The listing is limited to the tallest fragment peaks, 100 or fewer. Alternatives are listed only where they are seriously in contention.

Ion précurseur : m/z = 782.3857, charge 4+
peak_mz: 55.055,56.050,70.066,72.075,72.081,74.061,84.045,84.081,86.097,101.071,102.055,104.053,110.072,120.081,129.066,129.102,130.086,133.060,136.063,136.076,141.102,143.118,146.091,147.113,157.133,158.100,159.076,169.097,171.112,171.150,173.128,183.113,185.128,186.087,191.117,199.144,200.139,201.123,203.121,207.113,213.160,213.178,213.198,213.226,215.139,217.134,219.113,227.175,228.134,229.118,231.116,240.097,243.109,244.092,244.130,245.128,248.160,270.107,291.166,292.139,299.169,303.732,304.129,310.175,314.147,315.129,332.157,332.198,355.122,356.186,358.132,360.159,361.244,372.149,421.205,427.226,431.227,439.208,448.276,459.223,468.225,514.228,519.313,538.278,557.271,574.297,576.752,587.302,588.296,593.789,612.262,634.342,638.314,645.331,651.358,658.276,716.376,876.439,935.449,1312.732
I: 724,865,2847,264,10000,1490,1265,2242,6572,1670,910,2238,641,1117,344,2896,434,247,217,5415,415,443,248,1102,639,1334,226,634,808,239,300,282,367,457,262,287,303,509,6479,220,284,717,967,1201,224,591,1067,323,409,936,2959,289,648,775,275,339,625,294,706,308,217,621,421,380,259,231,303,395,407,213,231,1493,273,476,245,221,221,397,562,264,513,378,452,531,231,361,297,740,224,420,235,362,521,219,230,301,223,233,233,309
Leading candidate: KDETIKPGTLTVGLEGTYAPFSYHDDSGK (prob. 90%)
PTMs: none
Chemical formula: C139H212N34O48
Theoretical neutral mass: 3125.5193 Da
Matched intensity: 46%
Bond coverage: 7 of 28
Protein match: Amino acid ABC transporter substrate-binding protein (FTRO_0041350, A0A3F3H1B6)
Protein positions: 30-58
Species: Fructobacillus tropaeoli
Observed mass: 3125.514 Da
Peak labels: 147.113 (y1 +K); 74.061 (y1 2+); 291.166 (y3 +SG); 658.276 (y6 +HDD); 576.752 (y10 2+); 612.262 (y11 2+ +A); 244.130 (b2 +KD); 587.302 (b5 +ETI); 129.102 (y1-H2O); 130.086 (y1-NH3); 70.066 (immonium P); 72.081 (immonium V); 84.045 (immonium E-H2O); 84.081 (immonium K-NH3); 86.097 (immonium L/I); 102.055 (immonium E); 110.072 (immonium H); 120.081 (immonium F); 136.076 (immonium Y)

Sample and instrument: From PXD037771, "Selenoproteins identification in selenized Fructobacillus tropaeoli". The material is from Fructobacillus tropaeoli. Protease for the digest: trypsin. Acquisition: HCD on Q Exactive HF.